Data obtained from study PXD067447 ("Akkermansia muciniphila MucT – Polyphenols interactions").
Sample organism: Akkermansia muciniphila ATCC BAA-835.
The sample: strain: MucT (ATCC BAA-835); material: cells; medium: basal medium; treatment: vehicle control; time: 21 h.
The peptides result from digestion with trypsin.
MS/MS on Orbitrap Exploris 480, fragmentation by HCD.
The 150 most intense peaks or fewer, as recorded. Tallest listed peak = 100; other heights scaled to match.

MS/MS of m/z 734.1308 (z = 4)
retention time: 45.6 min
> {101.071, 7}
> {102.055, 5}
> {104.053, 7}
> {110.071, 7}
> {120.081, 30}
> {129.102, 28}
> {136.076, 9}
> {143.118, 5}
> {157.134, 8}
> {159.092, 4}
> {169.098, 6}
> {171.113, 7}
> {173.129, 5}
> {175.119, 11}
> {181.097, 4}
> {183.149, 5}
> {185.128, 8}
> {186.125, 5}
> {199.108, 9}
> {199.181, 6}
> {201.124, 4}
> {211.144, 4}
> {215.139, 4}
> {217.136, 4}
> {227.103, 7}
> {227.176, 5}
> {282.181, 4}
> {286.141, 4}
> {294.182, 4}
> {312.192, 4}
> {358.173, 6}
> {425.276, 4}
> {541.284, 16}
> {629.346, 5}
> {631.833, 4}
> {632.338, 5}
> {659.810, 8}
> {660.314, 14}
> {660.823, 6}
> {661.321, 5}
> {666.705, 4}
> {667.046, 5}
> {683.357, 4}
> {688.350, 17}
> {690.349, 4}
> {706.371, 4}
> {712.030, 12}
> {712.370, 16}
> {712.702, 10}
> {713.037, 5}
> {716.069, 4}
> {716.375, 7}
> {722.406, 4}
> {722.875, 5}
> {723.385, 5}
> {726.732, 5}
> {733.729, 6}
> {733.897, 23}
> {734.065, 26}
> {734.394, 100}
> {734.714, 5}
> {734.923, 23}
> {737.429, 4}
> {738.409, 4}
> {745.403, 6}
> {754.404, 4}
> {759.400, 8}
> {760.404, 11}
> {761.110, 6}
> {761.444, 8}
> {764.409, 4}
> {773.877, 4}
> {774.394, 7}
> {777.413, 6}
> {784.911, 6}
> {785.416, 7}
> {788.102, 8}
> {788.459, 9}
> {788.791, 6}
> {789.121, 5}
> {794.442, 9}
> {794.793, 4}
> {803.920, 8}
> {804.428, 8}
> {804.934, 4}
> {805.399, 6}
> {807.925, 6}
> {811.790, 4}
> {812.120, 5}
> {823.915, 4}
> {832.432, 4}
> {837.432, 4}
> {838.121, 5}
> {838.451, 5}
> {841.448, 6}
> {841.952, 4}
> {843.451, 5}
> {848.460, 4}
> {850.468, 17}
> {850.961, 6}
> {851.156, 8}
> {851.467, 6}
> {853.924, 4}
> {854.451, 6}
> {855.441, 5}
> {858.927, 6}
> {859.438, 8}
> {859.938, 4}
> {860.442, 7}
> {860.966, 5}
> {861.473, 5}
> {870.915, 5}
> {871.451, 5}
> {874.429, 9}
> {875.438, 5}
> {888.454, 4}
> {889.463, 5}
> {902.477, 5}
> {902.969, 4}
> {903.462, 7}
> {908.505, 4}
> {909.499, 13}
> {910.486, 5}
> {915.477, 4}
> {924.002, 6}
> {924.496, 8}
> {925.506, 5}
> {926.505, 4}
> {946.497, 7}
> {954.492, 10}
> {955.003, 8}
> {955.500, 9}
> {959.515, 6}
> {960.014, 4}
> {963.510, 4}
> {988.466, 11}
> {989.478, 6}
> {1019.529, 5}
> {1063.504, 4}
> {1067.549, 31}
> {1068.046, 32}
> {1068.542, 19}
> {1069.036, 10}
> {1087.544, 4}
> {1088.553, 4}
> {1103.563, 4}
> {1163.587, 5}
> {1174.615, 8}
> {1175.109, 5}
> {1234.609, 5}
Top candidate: KNDPEFAKSLLGNATLFVNDAFGTAHR
Match probability: 90%
Chemical formula: C131H201N37O40; Precursor mass error: +3.7 ppm; Explained intensity: 20%; Bonds covered: 11 of 26; Protein match: Phosphoglycerate kinase (pgk, B2UKW8); Location: 125-151; Organism: Akkermansia muciniphila
Fragment matches: 175.12 y1 | 541.28 y5 | 688.35 y6 | 759.40 y7 | 874.43 y8 | 988.47 y9 | 1087.54 y10 | 1234.61 y11 | 760.40 y14++ | 902.48 y17++ | 859.44 y24+++ | 358.17 b3 | 850.47 b16++ | 924.00 b17++ | 716.38 y13-NH3++ | 784.91 b15-H2O++ | 785.42 b15-NH3++ | 841.45 b16-H2O++ | 915.48 b17-NH3++ | 102.06 immonium E | 110.07 immonium H | 120.08 immonium F | 841.95 b16-H2O++ isotope | 875.44 y8 isotope | 924.50 b17++ isotope | 989.48 y9 isotope | 1088.55 y10 isotope